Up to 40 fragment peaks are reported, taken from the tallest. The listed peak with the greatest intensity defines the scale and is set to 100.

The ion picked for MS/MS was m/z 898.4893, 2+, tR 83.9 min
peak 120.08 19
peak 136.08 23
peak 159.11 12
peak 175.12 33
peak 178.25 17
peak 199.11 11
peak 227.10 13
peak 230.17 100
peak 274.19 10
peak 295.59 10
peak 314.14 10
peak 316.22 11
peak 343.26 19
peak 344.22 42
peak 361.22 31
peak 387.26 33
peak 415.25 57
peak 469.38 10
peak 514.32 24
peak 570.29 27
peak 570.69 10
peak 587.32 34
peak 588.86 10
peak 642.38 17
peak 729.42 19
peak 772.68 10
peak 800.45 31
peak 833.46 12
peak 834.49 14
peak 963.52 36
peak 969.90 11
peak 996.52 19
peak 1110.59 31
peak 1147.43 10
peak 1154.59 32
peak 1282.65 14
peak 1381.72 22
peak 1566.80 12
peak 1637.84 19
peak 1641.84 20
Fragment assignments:
120.08	F immonium
136.08	Y immonium
175.12	y1
199.11	internal PE-CO
227.10	internal PE
230.17	whole tag
274.19	y2
314.14	internal PES
316.22	a1
344.22	b1
361.22	y3
387.26	a2
415.25	b2
514.32	b3
570.29	y5-NH3
587.32	y5
642.38	b4
729.42	b5
800.45	b6
833.46	y7
963.52	b7
996.52	y8
1110.59	b8
1154.59	y10
1282.65	y11
1381.72	y12
Top candidate: [TMT6plex]-NAVQSAYFVPESVR
Certainty: 99%
PTMs: a TMT 6/10/11-plex tag on the N-terminus; Chemical formula: C78[13C]4H127N20[15N]O24; Error: +9.6 ppm; Matched intensity: 80%; Bond coverage: 12 of 13; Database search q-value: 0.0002; Taxon: Desulfitobacterium hafniense; Observed mass: 1794.964 Da

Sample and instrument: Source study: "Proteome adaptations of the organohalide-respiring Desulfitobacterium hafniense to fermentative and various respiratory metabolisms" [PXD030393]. Source organism: Desulfitobacterium hafniense DCB-2. Proteins were proteolysed with trypsin. Precursors were fragmented using HCD; instrument: Orbitrap Fusion Lumos.